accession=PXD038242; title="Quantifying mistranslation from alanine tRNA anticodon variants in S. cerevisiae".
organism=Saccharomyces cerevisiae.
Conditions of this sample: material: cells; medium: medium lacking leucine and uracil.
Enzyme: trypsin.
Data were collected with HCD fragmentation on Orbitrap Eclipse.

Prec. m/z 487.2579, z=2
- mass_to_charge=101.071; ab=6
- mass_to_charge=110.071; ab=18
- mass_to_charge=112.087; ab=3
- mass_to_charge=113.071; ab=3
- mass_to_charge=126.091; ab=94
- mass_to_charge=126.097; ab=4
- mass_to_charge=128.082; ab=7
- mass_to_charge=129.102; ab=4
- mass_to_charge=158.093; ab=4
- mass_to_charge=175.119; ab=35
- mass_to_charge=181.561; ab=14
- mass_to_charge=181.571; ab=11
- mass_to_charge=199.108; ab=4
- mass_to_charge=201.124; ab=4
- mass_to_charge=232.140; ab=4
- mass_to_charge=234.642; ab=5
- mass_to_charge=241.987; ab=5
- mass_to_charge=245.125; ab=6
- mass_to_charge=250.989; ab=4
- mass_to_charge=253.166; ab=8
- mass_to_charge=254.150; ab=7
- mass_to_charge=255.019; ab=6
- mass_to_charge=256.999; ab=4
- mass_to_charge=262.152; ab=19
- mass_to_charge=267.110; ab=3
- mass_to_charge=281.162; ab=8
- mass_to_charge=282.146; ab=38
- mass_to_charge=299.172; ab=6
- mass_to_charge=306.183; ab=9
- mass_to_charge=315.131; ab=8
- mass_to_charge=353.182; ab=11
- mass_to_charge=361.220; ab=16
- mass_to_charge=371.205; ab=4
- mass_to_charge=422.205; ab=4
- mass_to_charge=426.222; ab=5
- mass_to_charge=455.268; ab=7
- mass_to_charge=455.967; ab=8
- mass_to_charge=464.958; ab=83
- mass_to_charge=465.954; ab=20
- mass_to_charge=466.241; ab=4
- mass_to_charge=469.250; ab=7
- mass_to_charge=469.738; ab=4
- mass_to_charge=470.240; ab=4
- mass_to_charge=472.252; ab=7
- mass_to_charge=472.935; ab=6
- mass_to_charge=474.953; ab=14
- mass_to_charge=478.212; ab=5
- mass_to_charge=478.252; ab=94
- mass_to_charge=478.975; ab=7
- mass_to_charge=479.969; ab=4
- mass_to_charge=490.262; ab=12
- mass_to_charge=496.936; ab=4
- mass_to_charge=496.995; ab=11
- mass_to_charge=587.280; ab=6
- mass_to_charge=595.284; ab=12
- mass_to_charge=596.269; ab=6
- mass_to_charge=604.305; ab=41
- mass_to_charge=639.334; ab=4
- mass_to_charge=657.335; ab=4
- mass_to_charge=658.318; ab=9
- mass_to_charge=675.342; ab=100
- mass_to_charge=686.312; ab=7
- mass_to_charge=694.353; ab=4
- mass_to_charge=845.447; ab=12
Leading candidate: QK[+42.0106]ANEVSR
How sure: confident
Mass error: +2.5 ppm | Intensity explained: 63% | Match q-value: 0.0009 | Species: Saccharomyces cerevisiae | Precursor neutral mass: 972.501 Da | Order taken from the database: none
Labelled peaks:
- mass_to_charge=101.071; ab=6; ann=a1
- mass_to_charge=110.071; ab=18; ann=?
- mass_to_charge=112.087; ab=3; ann=R-NH3 immonium
- mass_to_charge=113.071; ab=3; ann=?
- mass_to_charge=126.091; ab=94; ann=K(ac)-NH3 immonium
- mass_to_charge=126.097; ab=4; ann=?
- mass_to_charge=128.082; ab=7; ann=?
- mass_to_charge=129.102; ab=4; ann=?
- mass_to_charge=158.093; ab=4; ann=y1-NH3
- mass_to_charge=175.119; ab=35; ann=y1
- mass_to_charge=181.561; ab=14; ann=?
- mass_to_charge=181.571; ab=11; ann=?
- mass_to_charge=199.108; ab=4; ann=?
- mass_to_charge=201.124; ab=4; ann=?
- mass_to_charge=232.140; ab=4; ann=?
- mass_to_charge=234.642; ab=5; ann=?
- mass_to_charge=241.987; ab=5; ann=?
- mass_to_charge=245.125; ab=6; ann=y2-NH3
- mass_to_charge=250.989; ab=4; ann=?
- mass_to_charge=253.166; ab=8; ann=?
- mass_to_charge=254.150; ab=7; ann=?
- mass_to_charge=255.019; ab=6; ann=?
- mass_to_charge=256.999; ab=4; ann=?
- mass_to_charge=262.152; ab=19; ann=y2
- mass_to_charge=267.110; ab=3; ann=?
- mass_to_charge=281.162; ab=8; ann=b2-H2O
- mass_to_charge=282.146; ab=38; ann=b2-NH3
- mass_to_charge=299.172; ab=6; ann=b2
- mass_to_charge=306.183; ab=9; ann=?
- mass_to_charge=315.131; ab=8; ann=int. ANE
- mass_to_charge=353.182; ab=11; ann=b3-NH3
- mass_to_charge=361.220; ab=16; ann=y3
- mass_to_charge=371.205; ab=4; ann=?
- mass_to_charge=422.205; ab=4; ann=?
- mass_to_charge=426.222; ab=5; ann=?
- mass_to_charge=455.268; ab=7; ann=?
- mass_to_charge=455.967; ab=8; ann=?
- mass_to_charge=464.958; ab=83; ann=?
- mass_to_charge=465.954; ab=20; ann=?
- mass_to_charge=466.241; ab=4; ann=b4-H2O
- mass_to_charge=469.250; ab=7; ann=?
- mass_to_charge=469.738; ab=4; ann=?
- mass_to_charge=470.240; ab=4; ann=?
- mass_to_charge=472.252; ab=7; ann=y4-H2O
- mass_to_charge=472.935; ab=6; ann=?
- mass_to_charge=474.953; ab=14; ann=?
- mass_to_charge=478.212; ab=5; ann=?
- mass_to_charge=478.252; ab=94; ann=parent-H2O^2+
- mass_to_charge=478.975; ab=7; ann=?
- mass_to_charge=479.969; ab=4; ann=?
- mass_to_charge=490.262; ab=12; ann=y4
- mass_to_charge=496.936; ab=4; ann=?
- mass_to_charge=496.995; ab=11; ann=?
- mass_to_charge=587.280; ab=6; ann=y5-NH3
- mass_to_charge=595.284; ab=12; ann=b5-H2O
- mass_to_charge=596.269; ab=6; ann=b5-NH3
- mass_to_charge=604.305; ab=41; ann=y5
- mass_to_charge=639.334; ab=4; ann=?
- mass_to_charge=657.335; ab=4; ann=y6-H2O
- mass_to_charge=658.318; ab=9; ann=y6-NH3
- mass_to_charge=675.342; ab=100; ann=y6
- mass_to_charge=686.312; ab=7; ann=?
- mass_to_charge=694.353; ab=4; ann=b6-H2O
- mass_to_charge=845.447; ab=12; ann=y7